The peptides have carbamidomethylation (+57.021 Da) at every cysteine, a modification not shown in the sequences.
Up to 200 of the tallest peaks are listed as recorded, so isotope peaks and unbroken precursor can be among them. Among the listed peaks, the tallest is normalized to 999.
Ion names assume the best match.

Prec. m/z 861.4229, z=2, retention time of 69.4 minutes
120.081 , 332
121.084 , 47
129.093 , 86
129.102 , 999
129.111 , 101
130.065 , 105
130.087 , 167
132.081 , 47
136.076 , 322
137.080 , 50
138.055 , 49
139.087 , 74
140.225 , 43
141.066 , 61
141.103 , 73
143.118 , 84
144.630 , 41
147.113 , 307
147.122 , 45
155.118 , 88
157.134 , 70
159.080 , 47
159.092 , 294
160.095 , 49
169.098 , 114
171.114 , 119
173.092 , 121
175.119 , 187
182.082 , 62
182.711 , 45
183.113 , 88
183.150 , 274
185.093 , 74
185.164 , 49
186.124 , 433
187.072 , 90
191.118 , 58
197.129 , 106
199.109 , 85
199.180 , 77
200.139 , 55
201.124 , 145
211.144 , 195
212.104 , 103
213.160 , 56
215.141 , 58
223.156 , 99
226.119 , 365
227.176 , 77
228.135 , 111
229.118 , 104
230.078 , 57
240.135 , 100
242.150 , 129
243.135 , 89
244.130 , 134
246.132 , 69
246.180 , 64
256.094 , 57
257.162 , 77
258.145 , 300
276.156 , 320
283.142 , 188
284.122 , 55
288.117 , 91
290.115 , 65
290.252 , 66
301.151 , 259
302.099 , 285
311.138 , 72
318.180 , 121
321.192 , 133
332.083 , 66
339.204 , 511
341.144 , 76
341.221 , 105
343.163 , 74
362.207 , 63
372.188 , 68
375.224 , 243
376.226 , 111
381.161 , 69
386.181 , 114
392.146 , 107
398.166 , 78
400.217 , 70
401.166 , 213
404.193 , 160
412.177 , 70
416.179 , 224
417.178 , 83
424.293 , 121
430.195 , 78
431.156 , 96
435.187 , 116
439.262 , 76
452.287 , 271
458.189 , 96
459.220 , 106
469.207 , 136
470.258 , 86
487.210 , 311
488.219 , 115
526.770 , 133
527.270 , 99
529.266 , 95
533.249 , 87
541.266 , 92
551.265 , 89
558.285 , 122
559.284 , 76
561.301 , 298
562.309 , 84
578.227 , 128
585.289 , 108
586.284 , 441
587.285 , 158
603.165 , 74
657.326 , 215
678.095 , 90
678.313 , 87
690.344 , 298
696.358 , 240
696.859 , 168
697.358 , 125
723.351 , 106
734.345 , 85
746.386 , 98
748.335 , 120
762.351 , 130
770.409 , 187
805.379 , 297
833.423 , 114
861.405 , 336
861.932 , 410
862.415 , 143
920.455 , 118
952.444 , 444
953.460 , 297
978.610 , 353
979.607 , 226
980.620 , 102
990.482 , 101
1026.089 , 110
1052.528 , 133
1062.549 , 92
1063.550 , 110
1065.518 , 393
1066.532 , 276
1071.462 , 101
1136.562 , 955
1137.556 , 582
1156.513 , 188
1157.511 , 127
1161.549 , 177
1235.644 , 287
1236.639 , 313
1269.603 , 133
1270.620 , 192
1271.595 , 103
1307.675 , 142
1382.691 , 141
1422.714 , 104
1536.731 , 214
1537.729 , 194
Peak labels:
147.113	y1
276.156	y2
375.224	y3
561.301	y4
690.344	y5
805.379	y6
952.444	y7
1065.518	y8
1136.562	y9
1235.644	y10
1536.731	y13
186.124	b2
301.151	b3
416.179	b4
487.210	b5
586.284	b6
657.326	b7
770.409	b8
1161.549	b11
129.102	y1-H2O
130.087	y1-NH3
258.145	y2-H2O
169.098	b2-NH3
283.142	b3-H2O
284.122	b3-NH3
398.166	b4-H2O
469.207	b5-H2O
459.220	a5
558.285	a6
143.118	int. AV-CO
171.114	int. AV
187.072	int. DA
201.124	int. VE-CO
229.118	int. VE
242.150	int. AVA
244.130	int. KD
302.099	int. DDA
392.146	int. FDE
401.166	int. DDAV
430.195	int. KDDA
431.156	int. DEW
578.227	int. FDEW
120.081	F immonium
159.092	W immonium
121.084	F immonium 13C
160.095	W immonium 13C
376.226	y3 13C
417.178	b4 13C
559.284	a6 13C
562.309	y4 13C
587.285	b6 13C
1137.556	y9 13C
1236.639	y10 13C
1537.729	y13 13C
Peptide: GKDDAVALFDEWVEK
Match confidence: 99%
Other candidates: none close
PTMs: none | Elemental formula: C78H116N18O26 | Calculated monoisotopic mass: 1720.8308 Da | Precursor mass error: +0.3 ppm | Intensity explained: 49% | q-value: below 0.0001 | Residues the ladder does not order: G1-K2

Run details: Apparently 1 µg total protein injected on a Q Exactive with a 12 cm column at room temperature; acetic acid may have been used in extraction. enzyme=trypsin. Dissociation method: HCD.